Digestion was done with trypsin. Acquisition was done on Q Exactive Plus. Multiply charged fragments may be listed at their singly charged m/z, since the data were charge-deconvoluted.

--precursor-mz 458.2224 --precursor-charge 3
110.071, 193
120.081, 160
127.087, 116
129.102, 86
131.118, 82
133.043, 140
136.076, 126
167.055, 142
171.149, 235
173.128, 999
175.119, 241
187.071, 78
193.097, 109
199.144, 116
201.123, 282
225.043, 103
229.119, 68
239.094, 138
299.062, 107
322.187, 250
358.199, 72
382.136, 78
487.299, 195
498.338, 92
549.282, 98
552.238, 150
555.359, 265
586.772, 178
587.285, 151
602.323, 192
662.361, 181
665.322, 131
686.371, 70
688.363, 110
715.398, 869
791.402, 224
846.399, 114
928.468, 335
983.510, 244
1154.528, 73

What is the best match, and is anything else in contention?
SLDEHELTLC[+57.0215]R (confidence 99%)

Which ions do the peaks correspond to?
110.071,imm(H)
133.043,imm(C(cam))
173.128,a(2)
175.119,y(1)
201.123,b(2)
382.136,internal DEH
549.282,y(4)
586.772,y(9) 2+
662.361,y(5)
791.402,y(6)
928.468,y(7)
1154.528,y(9)-H2O

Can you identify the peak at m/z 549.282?
What appears at m/z 549.282 is y(4), namely the last 4 residues (TLCR), charge 1+.

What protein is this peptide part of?
NAD(P)H dehydrogenase (quinone) (PA0949, Q9I509), residues 173 to 183.

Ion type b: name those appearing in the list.
b2.

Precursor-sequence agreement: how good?
Using the theoretical m/z of 458.2224, one obtains an error of +0.1 ppm.